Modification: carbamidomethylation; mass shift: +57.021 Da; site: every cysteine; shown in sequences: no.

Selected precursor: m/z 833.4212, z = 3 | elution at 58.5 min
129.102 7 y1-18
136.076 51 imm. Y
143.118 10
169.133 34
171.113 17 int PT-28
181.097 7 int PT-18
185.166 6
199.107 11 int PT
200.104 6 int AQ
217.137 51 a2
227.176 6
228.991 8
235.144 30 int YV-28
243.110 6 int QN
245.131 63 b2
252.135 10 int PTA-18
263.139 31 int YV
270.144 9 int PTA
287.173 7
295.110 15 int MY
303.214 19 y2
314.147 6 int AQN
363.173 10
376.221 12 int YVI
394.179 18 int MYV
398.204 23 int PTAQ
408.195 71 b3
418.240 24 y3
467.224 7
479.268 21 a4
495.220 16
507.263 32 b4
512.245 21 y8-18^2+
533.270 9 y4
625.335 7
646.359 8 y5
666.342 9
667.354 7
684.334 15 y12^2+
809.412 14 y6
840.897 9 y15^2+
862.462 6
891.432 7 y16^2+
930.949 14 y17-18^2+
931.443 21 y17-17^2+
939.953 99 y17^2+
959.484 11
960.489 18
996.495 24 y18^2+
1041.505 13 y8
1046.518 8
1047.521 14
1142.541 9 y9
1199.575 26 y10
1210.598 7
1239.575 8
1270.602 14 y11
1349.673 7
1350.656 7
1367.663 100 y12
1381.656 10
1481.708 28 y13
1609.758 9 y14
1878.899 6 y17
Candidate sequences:
  LMYVIPTAQNPAGTTMYLDDRK [near certain, 99%]
Modifications: none
Chemical formula: C110H176N28O34S2
Calculated monoisotopic mass: 2497.2345 Da
Precursor mass error: +2.9 ppm
Intensity explained: 82%
Bonds covered: 18 of 21
Observed mass: 2497.242 Da

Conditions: The sample: organism: Metallosphaera javensis and Candidatus Micrarchaeota ARM-1; material: whole cells; treatment: co-culture with symbiont ARM-1. enzyme=trypsin. Spectra were acquired by HCD fragmentation; the instrument was Orbitrap Exploris 480.